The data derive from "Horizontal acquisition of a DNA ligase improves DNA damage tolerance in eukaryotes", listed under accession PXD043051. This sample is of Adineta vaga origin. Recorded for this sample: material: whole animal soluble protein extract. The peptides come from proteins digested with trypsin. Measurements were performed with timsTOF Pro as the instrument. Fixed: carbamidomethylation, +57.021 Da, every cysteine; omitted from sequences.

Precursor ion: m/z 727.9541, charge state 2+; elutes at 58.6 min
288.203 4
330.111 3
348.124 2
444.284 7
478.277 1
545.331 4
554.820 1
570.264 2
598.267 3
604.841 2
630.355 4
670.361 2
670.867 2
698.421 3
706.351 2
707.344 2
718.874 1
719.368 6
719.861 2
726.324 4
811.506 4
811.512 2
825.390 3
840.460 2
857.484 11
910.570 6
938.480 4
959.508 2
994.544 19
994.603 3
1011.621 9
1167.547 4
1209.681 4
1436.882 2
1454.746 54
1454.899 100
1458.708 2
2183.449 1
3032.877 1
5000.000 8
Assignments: 444.284 y4 | 545.331 y5 | 698.421 b6 | 811.506 b7 | 910.570 b8 | 994.603 b9-NH3 | 1011.621 b9 | 1454.899 precursor
Plausible peptides: {"IRVESLLVTPISK": "high"}
Mods: none
Elemental formula: C66H119N17O19
Theoretical neutral mass: 1453.8868 Da
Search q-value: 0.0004
Neutral mass: 1453.894 Da
Residues the ladder does not order: I1-L6, P10-K13
Probably mixed in: DMTIHQVLNDIR, 2+, precursor 727.88. Ions: 288.203 y2 | 348.124 b3 | 598.267 b5 | 630.355 y5 | 726.324 b6 | 825.390 b7 | 857.484 y7 | 938.480 b8 | 994.544 y8 | 1167.547 b10